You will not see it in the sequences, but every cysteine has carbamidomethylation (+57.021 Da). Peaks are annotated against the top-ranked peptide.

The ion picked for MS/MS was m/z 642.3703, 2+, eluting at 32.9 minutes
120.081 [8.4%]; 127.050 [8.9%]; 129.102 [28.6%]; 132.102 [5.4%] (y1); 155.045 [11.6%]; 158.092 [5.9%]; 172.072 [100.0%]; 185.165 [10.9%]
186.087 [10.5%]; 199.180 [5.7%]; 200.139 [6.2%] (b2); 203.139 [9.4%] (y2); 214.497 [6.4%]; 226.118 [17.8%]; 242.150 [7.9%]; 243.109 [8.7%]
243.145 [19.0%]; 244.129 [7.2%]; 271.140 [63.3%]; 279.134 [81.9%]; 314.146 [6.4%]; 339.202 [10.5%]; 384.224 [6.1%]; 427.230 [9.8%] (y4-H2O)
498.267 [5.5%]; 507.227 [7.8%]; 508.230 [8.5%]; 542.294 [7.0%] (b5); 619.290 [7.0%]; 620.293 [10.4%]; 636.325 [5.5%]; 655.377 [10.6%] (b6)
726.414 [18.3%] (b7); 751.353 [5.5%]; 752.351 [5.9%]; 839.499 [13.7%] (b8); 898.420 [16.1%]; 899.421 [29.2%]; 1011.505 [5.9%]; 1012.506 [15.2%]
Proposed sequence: AKQDVLAIQNAL, 90%
Molecular formula: C56H98N16O18 | Theoretical neutral mass: 1282.7245 Da | Matched intensity: 13% | Cleavages seen: 7 of 11 | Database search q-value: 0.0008 | Order not shown by the fragments: A1-K2, Q3-V5, Q9-N10

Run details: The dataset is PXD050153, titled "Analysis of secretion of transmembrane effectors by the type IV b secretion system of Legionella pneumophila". Material from Legionella pneumophila was analysed. Digestion of the proteins employed trypsin. Data were collected with HCD fragmentation on Q Exactive.